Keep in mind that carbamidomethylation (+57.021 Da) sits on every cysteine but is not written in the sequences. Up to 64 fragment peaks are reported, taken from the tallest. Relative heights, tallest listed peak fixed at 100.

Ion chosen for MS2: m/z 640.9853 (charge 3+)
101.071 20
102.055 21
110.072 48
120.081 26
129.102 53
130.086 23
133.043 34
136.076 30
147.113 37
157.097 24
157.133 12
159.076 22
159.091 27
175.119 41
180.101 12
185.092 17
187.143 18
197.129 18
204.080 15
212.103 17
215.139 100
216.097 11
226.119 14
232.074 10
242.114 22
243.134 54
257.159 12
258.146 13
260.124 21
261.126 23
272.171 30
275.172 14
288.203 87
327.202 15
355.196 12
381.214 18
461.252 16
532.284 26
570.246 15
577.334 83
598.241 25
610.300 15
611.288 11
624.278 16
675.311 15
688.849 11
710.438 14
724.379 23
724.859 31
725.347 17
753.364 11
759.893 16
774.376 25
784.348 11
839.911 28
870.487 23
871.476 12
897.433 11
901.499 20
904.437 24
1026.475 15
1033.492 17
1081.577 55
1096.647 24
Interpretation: LECAATGHPNPQIAWQK
Estimated confidence: very high
Alternative assignments: none found
Formula: C84H129N25O25S
Error: +1.5 ppm
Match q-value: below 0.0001
Source protein: Leucine-rich repeats and immunoglobulin-like domains protein 1 (LRIG1, Q96JA1)
Location: 618-634
Protein's organism: Homo sapiens
Order not fixed by the main ion series: T6-H8, P9-N10, P11-I13
Labelled peaks: 215.139 is a2+, 1081.577 is y9+, 243.134 is b2+, 129.102 is y1-H2O+, 110.072 is immonium H, 147.113 is y1+, 133.043 is immonium C(cam), 839.911 is y15++, 159.091 is immonium W, 532.284 is y4+, 904.437 is y16++, 130.086 is y1-NH3+, 870.487 is y7+, 724.379 is y13++, 102.055 is immonium E, 101.071 is immonium Q, 461.252 is y3+, 759.893 is y14++, 275.172 is y2+, 258.146 is y2-NH3+, 257.159 is y2-H2O+, 688.849 is y12++

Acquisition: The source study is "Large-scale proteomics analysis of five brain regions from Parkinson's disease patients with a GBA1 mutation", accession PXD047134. In terms of species, the sample is from Homo sapiens. Sample conditions: material: brain tissue; clinical group: idiopathic Parkinson's disease. Proteins were subjected to digestion with trypsin. Mass spectrometer: Q Exactive HF. Fragmentation method: HCD.